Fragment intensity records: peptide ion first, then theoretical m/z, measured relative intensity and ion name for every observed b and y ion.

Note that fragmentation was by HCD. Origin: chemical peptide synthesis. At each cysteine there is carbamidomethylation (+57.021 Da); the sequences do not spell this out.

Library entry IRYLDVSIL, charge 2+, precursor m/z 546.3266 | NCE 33
132.102	272	y(1)
245.186	151	y(2)
270.192	30	b(2)
331.187	30	b(5)++
380.721	10	b(6)++
424.237	61	b(7)++
433.256	20	b(3)
546.313	111	y(5)
661.367	535	b(5)
760.435	262	b(6)
847.467	999	b(7)
960.551	202	b(8)

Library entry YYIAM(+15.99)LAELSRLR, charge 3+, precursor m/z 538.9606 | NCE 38
175.119	678	y(1)
288.203	143	y(2)
322.714	285	y(5)++
327.134	999	b(2)
387.235	71	y(6)++
422.754	250	y(7)++
444.304	36	y(3)
479.296	500	y(8)++
531.336	107	y(4)
552.813	285	y(9)++
588.332	714	y(10)++
644.420	107	y(5)
644.874	642	y(11)++
726.406	178	y(12)++
773.463	107	y(6)
844.500	143	y(7)
957.584	71	y(8)

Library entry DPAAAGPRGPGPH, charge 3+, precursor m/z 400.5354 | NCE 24
156.077	120	y(1)
213.087	160	b(2)
253.130	30	y(2)
284.124	160	b(3)
355.161	60	b(4)
359.193	60	y(7)++
387.704	370	y(8)++
407.204	10	y(4)
423.222	529	y(9)++
426.198	10	b(5)
458.741	659	y(10)++
464.225	20	y(5)
474.238	20	b(11)++
494.260	999	y(11)++
542.786	60	y(12)++
717.379	20	y(7)
774.401	30	y(8)
845.438	20	y(9)

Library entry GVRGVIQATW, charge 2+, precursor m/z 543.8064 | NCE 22
205.097	909	y(1)
306.145	729	y(2)
313.198	30	b(3)
355.719	70	b(7)++
377.182	110	y(3)
391.238	250	b(8)++
441.761	549	b(9)++
469.288	80	b(5)
505.241	110	y(4)
515.296	90	y(9)++
582.372	240	b(6)
618.325	40	y(5)
710.431	340	b(7)
781.468	799	b(8)
882.516	999	b(9)
930.516	80	y(8)

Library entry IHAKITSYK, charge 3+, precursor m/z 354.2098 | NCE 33
147.113	989	y(1)
199.108	20	y(3)++
225.645	90	b(4)++
249.632	20	y(4)++
251.150	949	b(2)
310.176	869	y(2)
322.187	390	b(3)
370.221	80	y(6)++
397.208	799	y(3)
405.740	60	y(7)++
450.282	220	b(4)
474.269	400	y(8)++
498.256	999	y(4)
563.366	30	b(5)
611.340	509	y(5)
739.435	200	y(6)
810.472	200	y(7)

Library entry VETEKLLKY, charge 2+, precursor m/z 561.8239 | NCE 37
182.081	999	y(1)
229.118	989	b(2)
310.176	649	y(2)
330.166	150	b(3)
332.723	20	y(5)++
397.245	20	y(6)++
423.260	210	y(3)
447.768	110	y(7)++
459.209	90	b(4)
512.290	140	y(8)++
536.344	180	y(4)
587.304	130	b(5)
664.439	270	y(5)
700.388	340	b(6)
793.482	100	y(6)
894.529	390	y(7)
1023.572	170	y(8)

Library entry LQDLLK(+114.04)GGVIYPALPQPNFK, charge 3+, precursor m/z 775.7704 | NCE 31
147.113	20	y(1)
242.150	140	b(2)
294.181	30	y(2)
357.177	190	b(3)
365.698	100	y(6)++
408.224	20	y(3)
422.240	40	y(7)++
470.261	140	b(4)
505.277	509	y(4)
506.285	470	y(9)++
519.801	40	b(9)++
583.345	90	b(5)
587.816	140	y(10)++
633.336	30	y(5)
657.874	10	b(11)++
730.388	999	y(6)
741.919	10	b(13)++
798.461	10	b(14)++
825.483	90	b(6)
843.472	170	y(7)
871.983	20	y(15)++
914.509	120	y(8)
928.525	20	y(16)++
939.526	30	b(8)
959.543	10	b(17)++
1011.562	869	y(9)
1038.594	180	b(9)
1042.581	10	y(18)++
1151.678	150	b(10)
1174.625	140	y(10)
1287.710	30	y(11)
1314.742	80	b(11)
1500.821	20	y(14)

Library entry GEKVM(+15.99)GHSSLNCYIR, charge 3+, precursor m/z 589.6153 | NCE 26
175.119	210	y(1)
187.071	210	b(2)
288.203	50	y(2)
306.152	20	y(4)++
315.166	90	b(3)
363.174	90	y(5)++
378.179	579	b(7)++
414.235	190	b(4)
419.716	60	y(6)++
421.695	390	b(8)++
451.266	160	y(3)
463.232	20	y(7)++
465.211	200	b(9)++
506.748	110	y(8)++
521.753	240	b(10)++
561.270	110	b(5)
575.277	160	y(9)++
578.774	210	b(11)++
603.788	250	y(10)++
611.297	330	y(4)
618.292	40	b(6)
658.790	90	b(12)++
677.306	559	y(11)++
725.340	689	y(5)
726.840	999	y(12)++
740.321	90	b(13)++
755.350	150	b(7)
790.887	579	y(13)++
796.863	70	b(14)++
838.424	260	y(6)
925.456	340	y(7)
1012.488	440	y(8)
1042.499	20	b(10)
1206.568	20	y(10)

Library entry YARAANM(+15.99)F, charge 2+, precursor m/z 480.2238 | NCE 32
166.086	230	y(1)
235.108	40	b(2)
313.122	90	y(2)
324.167	100	b(6)++
391.209	70	b(3)
397.684	100	b(7)++
533.283	160	b(5)
647.326	999	b(6)
725.340	60	y(6)
794.361	150	b(7)
796.377	70	y(7)

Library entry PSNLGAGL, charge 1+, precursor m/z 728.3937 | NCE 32
132.102	10	y(1)
185.092	90	b(2)
189.123	70	y(2)
260.160	30	y(3)
299.135	999	b(3)
317.182	50	y(4)
412.219	370	b(4)
430.266	90	y(5)
469.241	160	b(5)
540.278	220	b(6)
544.309	30	y(6)
597.299	50	b(7)
631.341	20	y(7)

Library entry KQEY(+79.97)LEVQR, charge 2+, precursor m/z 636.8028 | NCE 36
175.119	558	y(1)
257.161	209	b(2)
303.178	383	y(2)
386.203	93	b(3)
402.246	592	y(3)
531.289	476	y(4)
572.755	46	y(8)++
629.233	58	b(4)
644.373	465	y(5)
742.317	58	b(5)
871.360	105	b(6)
887.402	616	y(6)
970.428	81	b(7)
1016.445	999	y(7)
1098.487	12	b(8)
1144.503	35	y(8)